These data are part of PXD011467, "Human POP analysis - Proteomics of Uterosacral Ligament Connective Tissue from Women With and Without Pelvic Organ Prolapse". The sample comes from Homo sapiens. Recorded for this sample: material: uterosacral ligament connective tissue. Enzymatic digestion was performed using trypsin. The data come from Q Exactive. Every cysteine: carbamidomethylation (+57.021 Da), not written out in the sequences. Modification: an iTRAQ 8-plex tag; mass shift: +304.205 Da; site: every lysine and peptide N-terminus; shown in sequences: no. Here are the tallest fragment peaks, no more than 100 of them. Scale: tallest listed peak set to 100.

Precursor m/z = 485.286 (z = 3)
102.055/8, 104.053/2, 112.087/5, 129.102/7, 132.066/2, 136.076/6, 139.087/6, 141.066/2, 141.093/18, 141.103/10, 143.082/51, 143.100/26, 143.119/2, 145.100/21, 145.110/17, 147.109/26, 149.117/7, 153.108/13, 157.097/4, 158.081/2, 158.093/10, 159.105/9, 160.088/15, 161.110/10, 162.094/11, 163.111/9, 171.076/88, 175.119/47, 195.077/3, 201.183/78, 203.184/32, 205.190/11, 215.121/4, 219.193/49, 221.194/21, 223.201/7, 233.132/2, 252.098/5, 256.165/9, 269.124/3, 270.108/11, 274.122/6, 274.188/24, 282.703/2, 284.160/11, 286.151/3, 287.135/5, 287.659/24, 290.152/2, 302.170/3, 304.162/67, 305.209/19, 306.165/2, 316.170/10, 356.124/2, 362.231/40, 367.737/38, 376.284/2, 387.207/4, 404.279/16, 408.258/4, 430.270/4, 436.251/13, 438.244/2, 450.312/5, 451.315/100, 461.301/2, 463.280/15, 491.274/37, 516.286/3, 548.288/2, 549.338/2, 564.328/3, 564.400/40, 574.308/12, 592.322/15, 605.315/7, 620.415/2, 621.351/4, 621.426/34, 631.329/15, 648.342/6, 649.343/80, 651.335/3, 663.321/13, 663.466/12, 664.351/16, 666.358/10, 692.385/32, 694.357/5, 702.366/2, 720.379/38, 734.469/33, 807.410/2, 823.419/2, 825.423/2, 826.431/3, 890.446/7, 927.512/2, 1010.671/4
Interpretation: GETGAP(ox)GLK
Estimated confidence: 90%
Chemical formula: C49[13C]14H108N16[15N]2O20
Theoretical neutral mass: 1452.8398 Da
Explained intensity: 40%
Bond coverage: 8 of 8
From protein: Collagen alpha-1(III) chain (COL3A1, P02461)
Position in protein: 276-284
Precursor neutral mass: 1452.836 Da
Residues whose order the peaks leave open: none
Ion assignments: 451.315 is y1, 564.400 is y2, 282.703 is y2++, 621.426 is y3, 734.469 is y4, 367.737 is y4++, 362.231 is b1, 491.274 is b2, 592.322 is b3, 649.343 is b4, 720.379 is b5, 890.446 is b7, 274.188 is y2-NH3++, 574.308 is b3-H2O, 631.329 is b4-H2O, 702.366 is b5-H2O, 463.280 is a2, 564.328 is a3, 621.351 is a4, 692.385 is a5, 284.160 is int(P(ox)GL), 102.055 is E immonium, 305.209 is tag ion